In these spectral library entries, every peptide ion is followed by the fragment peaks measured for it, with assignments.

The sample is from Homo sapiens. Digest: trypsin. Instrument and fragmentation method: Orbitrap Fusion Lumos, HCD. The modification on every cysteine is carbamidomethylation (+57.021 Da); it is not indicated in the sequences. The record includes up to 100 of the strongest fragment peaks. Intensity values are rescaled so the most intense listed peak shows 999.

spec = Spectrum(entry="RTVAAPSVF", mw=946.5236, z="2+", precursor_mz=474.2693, moz=[113.288,120.076,120.081,120.939,121.717,136.028,136.076,140.986,147.748,147.764,147.780,147.788,147.796,147.803,147.811,147.820,147.828,147.837,147.846,147.853,147.861,147.869,147.877,147.885,147.892,147.901,147.909,147.917,147.924,149.060,152.995,166.078,166.086,166.093,167.082,178.248,178.258,179.142,185.092,188.037,195.967,213.135,214.570,241.131,256.166,265.155,266.149,272.771,284.161,299.181,333.190,342.196,357.224,368.728,377.732,377.904,382.725,391.730,400.266,405.764,422.915,428.262,449.240,467.887,471.304,497.752,499.299,537.415,560.466,638.363,653.373,655.388,665.373,683.383,697.348,724.450,731.809,754.456,780.454,782.451,782.513], int=[14,29,384,18,17,18,39,19,17,23,25,36,50,46,90,142,257,154,101,48,47,35,19,32,34,27,23,23,22,25,22,22,832,22,142,199,135,22,34,22,19,24,22,21,38,144,53,28,36,33,290,58,35,46,74,25,338,43,42,24,25,150,166,39,218,22,793,24,27,39,39,243,999,875,28,36,25,527,29,880,18], ann=["","","immonium F","","","","","","","","","","","","","","","","","","","","","","","","","","","","","","y1+","","internal PS-H2O","","","","internal PS","","","","","b2-NH3+","","y2+","internal PSV-H2O","","internal PSV","","b7-H2O++","b7++","b3+","","","","b8-H2O++","b8++","a4+","","","b4+","y4+","","a5+","","b5+","","","","","a7+","b7-H2O+","b7+","","","","a8+","","b8+",""])
Assignment confidence: 0.95